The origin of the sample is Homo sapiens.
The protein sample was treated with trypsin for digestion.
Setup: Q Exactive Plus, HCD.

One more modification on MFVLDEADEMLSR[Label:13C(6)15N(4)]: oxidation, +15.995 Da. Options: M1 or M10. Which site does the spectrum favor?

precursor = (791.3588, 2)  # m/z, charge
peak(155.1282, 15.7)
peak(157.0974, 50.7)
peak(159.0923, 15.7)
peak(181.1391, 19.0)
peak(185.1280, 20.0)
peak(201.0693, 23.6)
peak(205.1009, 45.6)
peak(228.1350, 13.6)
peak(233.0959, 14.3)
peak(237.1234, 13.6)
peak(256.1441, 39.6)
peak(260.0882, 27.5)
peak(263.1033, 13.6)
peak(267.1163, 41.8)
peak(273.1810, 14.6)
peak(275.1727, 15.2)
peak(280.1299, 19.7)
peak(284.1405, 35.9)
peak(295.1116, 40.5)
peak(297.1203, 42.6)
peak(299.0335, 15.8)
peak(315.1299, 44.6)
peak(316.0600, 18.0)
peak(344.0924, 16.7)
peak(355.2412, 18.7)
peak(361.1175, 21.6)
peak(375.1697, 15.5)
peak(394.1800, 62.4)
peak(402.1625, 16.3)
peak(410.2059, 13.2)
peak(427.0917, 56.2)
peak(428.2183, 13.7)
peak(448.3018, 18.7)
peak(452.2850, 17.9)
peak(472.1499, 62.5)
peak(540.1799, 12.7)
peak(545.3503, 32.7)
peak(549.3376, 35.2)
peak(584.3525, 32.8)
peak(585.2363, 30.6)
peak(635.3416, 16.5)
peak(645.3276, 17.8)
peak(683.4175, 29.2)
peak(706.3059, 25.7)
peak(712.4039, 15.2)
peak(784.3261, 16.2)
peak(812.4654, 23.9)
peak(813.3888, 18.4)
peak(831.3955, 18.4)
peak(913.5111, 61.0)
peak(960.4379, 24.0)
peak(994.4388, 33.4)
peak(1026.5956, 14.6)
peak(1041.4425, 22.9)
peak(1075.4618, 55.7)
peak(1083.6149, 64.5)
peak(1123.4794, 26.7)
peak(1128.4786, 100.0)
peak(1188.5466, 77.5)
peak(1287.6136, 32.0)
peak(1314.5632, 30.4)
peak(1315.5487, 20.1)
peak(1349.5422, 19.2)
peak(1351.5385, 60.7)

The modified site is M1, giving M[Oxidation]FVLDEADEMLSR[Label:13C(6)15N(4)]. The site that agrees with b3 at 394.1800, y9 at 1075.4618 and y10 at 1188.5466 is M1 and not M10.

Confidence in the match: very strong
Annotated peaks:
185.1280: y1
645.3276: y5
831.3955: y7
960.4379: y8
1075.4618: y9
1188.5466: y10
1287.6136: y11
295.1116: b2
394.1800: b3
813.3888: y7-H2O
267.1163: a2